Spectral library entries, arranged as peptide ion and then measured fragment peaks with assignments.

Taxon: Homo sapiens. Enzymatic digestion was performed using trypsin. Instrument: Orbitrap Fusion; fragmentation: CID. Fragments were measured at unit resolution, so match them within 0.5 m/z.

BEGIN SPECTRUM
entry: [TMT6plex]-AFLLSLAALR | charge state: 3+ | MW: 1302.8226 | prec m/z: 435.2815
idx;m/z;int;assignment
1;229.71;0.06;
2;272.19;0.09;y5(2+)
3;288.17;0.08;y2
4;310.06;0.13;
5;315.73;0.20;y6(2+)
6;332.15;0.10;
7;337.65;0.13;
8;359.34;0.41;y3
9;361.12;0.07;
10;372.16;0.38;y7(2+)
11;372.89;0.29;
12;375.11;0.10;
13;376.23;0.33;
14;381.47;0.22;b5(2+)
15;389.20;0.13;
16;390.27;0.07;
17;391.25;0.07;
18;399.12;0.14;
19;400.11;0.10;
20;413.09;0.07;y4-NH3
21;414.93;0.22;
22;417.26;1.00;
23;418.55;0.23;
24;420.14;0.07;
25;421.12;0.08;
26;423.88;0.52;
27;426.43;0.58;
28;429.25;0.57;
29;430.19;0.47;
30;431.03;0.09;
31;472.43;0.08;
32;473.40;0.47;b7(2+)
33;478.20;0.09;
34;508.82;0.20;b8(2+)
35;543.23;0.10;y5 or b3-H2O
36;561.28;0.17;b3
37;630.27;0.13;y6
38;674.30;0.14;b4
39;743.43;0.28;y7
40;761.45;0.08;b5
END SPECTRUM
Probability correct: 99%

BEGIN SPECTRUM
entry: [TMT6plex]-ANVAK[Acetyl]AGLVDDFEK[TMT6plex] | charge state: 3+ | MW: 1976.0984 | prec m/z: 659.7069
idx;m/z;int;assignment
1;376.21;0.50;y1
2;377.23;0.07;y1 isotope
3;378.40;0.09;b5(2+)
4;413.57;0.04;
5;414.24;0.07;
6;442.42;0.53;b7(2+)
7;491.46;0.08;y6(2+)
8;498.97;1.00;b8(2+)
9;501.26;0.05;
10;505.34;0.40;y2
11;506.36;0.08;y2 isotope
12;547.82;0.08;y7(2+)
13;548.58;0.95;b9(2+)
14;571.22;0.05;
15;585.35;0.08;b4
16;602.38;0.05;
17;606.10;0.07;
18;638.25;0.04;
19;643.95;0.06;
20;647.96;0.08;
21;652.36;0.15;y3
22;653.58;0.05;
23;708.72;0.05;
24;722.92;0.07;
25;737.12;0.47;b12(2+)
26;755.46;0.20;b5
27;756.54;0.05;b5 isotope
28;767.37;0.12;y4
29;768.58;0.04;
30;776.22;0.05;
31;792.82;0.09;b13-H2O(2+) or b13-NH3(2+)
32;801.68;0.40;b13(2+)
33;826.49;0.14;b6
34;847.28;0.05;
35;864.42;0.07;y5-H2O
36;882.35;0.35;y5
37;883.62;0.31;b7
38;981.51;0.10;y6
39;996.58;0.09;b8
40;997.76;0.06;b8 isotope
END SPECTRUM
Probability correct: 99%

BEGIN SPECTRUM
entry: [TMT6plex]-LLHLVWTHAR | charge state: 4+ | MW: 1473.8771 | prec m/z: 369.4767
idx;m/z;int;assignment
1;110.25;0.20;
2;159.13;0.09;imm(W)
3;185.07;0.16;
4;192.21;0.18;y3(2+)
5;213.06;0.09;
6;246.20;0.40;y2
7;247.29;0.09;
8;283.33;0.31;
9;286.09;0.07;
10;297.39;1.00;b3(2+)
11;309.65;0.11;
12;322.08;0.13;
13;327.21;0.21;
14;335.93;0.41;y5(2+)
15;340.74;0.48;y8(3+)
16;343.18;0.15;b1
17;353.89;0.41;b4(2+)
18;358.66;0.22;
19;360.75;0.13;
20;383.43;0.41;
21;385.42;0.34;y6(2+)
22;386.69;0.08;
23;396.10;0.08;
24;401.47;0.39;
25;403.44;0.27;b5(2+)
26;404.79;0.07;
27;410.72;0.08;
28;432.95;0.11;
29;440.41;0.09;
30;442.00;0.77;y7(2+)
31;443.68;0.10;
32;456.32;0.98;b2
33;457.39;0.17;b2 isotope
34;473.49;0.13;
35;484.25;0.30;y4
36;496.45;0.11;b6(2+)
37;510.35;0.09;y8(2+)
38;538.07;0.15;b7-H2O(2+)
39;593.36;0.24;b3
40;670.36;0.17;y5
END SPECTRUM
Probability correct: 99%

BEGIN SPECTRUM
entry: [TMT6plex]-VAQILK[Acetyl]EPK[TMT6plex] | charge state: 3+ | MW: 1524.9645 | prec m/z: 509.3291
idx;m/z;int;assignment
1;237.26;0.15;y2(2+)
2;248.05;0.10;
3;255.18;0.17;
4;287.13;0.15;
5;292.89;0.06;
6;300.27;0.14;
7;376.22;0.24;y1
8;377.48;0.12;
9;386.08;0.10;
10;386.84;0.12;y4(2+)
11;413.46;0.08;
12;416.80;0.06;
13;434.69;0.07;
14;437.33;0.06;
15;443.22;0.09;y5(2+)
16;446.82;0.11;
17;451.53;0.17;
18;462.87;1.00;b6(2+)
19;471.10;0.06;
20;472.27;0.07;
21;473.42;0.95;y2
22;477.16;0.13;
23;487.79;0.13;
24;488.56;0.06;
25;489.24;0.11;
26;491.15;0.48;
27;492.37;0.10;
28;493.18;0.16;
29;494.56;0.06;
30;497.16;0.14;
31;500.26;0.24;a3 or y6(2+)
32;503.05;0.09;
33;527.48;0.63;b7(2+)
34;591.23;0.07;
35;602.30;0.29;y3
36;641.26;0.15;b4
37;642.23;0.06;b4 isotope
38;754.67;0.25;
39;771.43;0.15;
40;772.50;0.08;
END SPECTRUM
Probability correct: 99%

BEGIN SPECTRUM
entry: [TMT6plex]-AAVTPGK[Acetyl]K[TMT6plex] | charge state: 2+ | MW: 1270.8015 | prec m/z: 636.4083
idx;m/z;int;assignment
1;230.09;0.13;
2;273.09;0.06;a1
3;301.19;0.15;b1
4;344.25;0.06;a2
5;350.62;0.04;y4(2+)
6;372.13;0.33;b2
7;376.16;0.16;y1
8;401.26;0.03;y5(2+)
9;443.23;0.08;a3
10;471.27;0.52;b3
11;472.15;0.02;b3 isotope
12;511.17;0.02;
13;528.28;0.12;y2-H2O
14;544.23;0.04;a4
15;546.30;0.04;y2
16;554.13;0.05;b4-H2O
17;558.21;0.05;
18;564.53;0.03;
19;572.22;0.67;b4
20;573.34;0.03;b4 isotope
21;603.30;0.07;y3
22;610.93;0.02;
23;614.30;0.23;
24;618.15;0.08;
25;627.27;0.13;parent-H2O(2+)
26;700.35;1.00;y4
27;701.48;0.06;y4 isotope
28;757.43;0.06;
29;801.42;0.50;y5
30;802.63;0.04;
31;896.50;0.09;b7
32;900.47;0.18;y6
33;914.43;0.03;
34;971.60;0.19;y7
35;1042.75;0.11;
36;1113.57;0.06;
37;1114.54;0.23;
38;1115.58;0.09;
39;1116.52;0.07;
40;1117.59;0.12;
END SPECTRUM
Probability correct: 99%